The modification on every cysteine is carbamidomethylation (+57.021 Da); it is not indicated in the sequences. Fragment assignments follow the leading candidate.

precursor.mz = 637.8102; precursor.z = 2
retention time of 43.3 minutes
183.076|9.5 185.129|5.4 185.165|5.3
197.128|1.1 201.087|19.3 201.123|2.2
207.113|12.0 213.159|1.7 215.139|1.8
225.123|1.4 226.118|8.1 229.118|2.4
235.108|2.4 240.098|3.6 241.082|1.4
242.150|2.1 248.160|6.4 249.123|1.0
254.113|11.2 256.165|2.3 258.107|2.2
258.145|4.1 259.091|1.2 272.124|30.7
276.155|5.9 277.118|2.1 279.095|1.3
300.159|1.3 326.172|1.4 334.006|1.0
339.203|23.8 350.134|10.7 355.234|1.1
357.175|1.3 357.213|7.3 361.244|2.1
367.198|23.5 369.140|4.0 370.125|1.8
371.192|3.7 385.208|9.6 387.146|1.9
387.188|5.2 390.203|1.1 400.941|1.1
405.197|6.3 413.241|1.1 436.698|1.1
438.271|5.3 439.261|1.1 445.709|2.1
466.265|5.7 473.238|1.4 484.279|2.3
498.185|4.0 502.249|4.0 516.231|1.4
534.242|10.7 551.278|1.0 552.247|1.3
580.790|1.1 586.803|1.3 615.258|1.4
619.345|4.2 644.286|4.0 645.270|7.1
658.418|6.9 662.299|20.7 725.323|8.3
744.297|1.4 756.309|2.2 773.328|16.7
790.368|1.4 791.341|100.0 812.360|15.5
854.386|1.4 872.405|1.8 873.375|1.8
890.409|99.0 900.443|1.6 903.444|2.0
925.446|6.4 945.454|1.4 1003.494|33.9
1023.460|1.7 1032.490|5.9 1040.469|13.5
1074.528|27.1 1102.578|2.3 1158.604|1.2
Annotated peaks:
276.155,y2 +EK
405.197,y3 +E
534.242,y4 +E
662.299,y5 +Q
791.341,y6 +Q[Deamidated]
890.409,y7 +V
445.709,y7^2
1003.494,y8 +L
502.249,y8^2
1074.528,y9 +A
201.087,b2 +EA
272.124,b3 +A
385.208,b4 +L
484.279,b5 +V
258.145,y2-H2O
387.188,y3-H2O
516.231,y4-H2O
644.286,y5-H2O
645.270,y5-NH3
773.328,y6-H2O
872.405,y7-H2O
873.375,y7-NH3
436.698,y7-H2O^2
183.076,b2-H2O
254.113,b3-H2O
367.198,b4-H2O
466.265,b5-H2O
357.213,a4
185.129,int AL
185.165,int LV-CO
201.123,int VQ[Deamidated]-CO
213.159,int LV
229.118,int VQ[Deamidated]
241.082,int EE-H2O
256.165,int AAL
258.107,int Q[Deamidated]Q
259.091,int EE
355.234,int AALV
357.175,int VQ[Deamidated]Q
413.241,int ALVQ[Deamidated]
Ranking:
1) EAALVQ[Deamidated]QEEEK: 99%
PTMs: deamidation on Q6
Elemental formula: C53H87N13O23
Monoisotopic mass: 1273.6038 Da
Precursor error: +1.6 ppm
Matched intensity: 72%
Cleavages seen: 8 of 10
Protein's organism: Homo sapiens
Measured neutral mass: 1273.606 Da

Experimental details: The sample analysed here came from Homo sapiens. Sample details: run type: fraction series; material: cell lysate tryptic digest; method: 2D SCX-RP UHPLC-MS/MS, long gradients; fraction: SCX 10 mM salt step. enzyme=trypsin. Fragmentation technique: HCD.